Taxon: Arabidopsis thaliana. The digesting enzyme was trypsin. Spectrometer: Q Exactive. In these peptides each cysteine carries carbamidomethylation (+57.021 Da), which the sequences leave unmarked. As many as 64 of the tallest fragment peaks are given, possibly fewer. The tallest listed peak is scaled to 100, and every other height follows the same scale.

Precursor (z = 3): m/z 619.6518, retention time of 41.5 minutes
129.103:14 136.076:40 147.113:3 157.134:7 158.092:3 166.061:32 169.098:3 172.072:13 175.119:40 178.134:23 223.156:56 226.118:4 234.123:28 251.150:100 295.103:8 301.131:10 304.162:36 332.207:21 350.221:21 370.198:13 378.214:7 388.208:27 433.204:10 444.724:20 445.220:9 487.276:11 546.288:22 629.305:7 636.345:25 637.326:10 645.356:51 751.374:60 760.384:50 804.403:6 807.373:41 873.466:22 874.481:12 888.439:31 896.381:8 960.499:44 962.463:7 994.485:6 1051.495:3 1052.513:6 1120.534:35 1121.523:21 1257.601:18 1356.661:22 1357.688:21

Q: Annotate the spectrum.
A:
175.119 → y1
304.162 → y2
433.204 → y3
546.288 → y4
645.356 → y5
760.384 → y6
873.466 → y7
960.499 → y8
1120.534 → y9
1356.661 → y11
251.150 → b2
388.208 → b3
158.092 → y1-17
370.198 → b3-18
223.156 → a2
350.221 → int. HIV
487.276 → int. HHIV

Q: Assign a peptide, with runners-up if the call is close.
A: LHHIVHCSLDVIEER
Chance of being right: 99%

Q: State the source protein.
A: Trafficking protein particle complex subunit 2-like protein (At2g20930, A0A178VLL4), residues 29 to 43 (other genes whose proteins hold it: 1).

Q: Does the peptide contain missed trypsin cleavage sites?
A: Count: 0.

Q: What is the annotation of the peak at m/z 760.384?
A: The peak at m/z 760.384 is y6: the last 6 residues (DVIEER), charge 1+.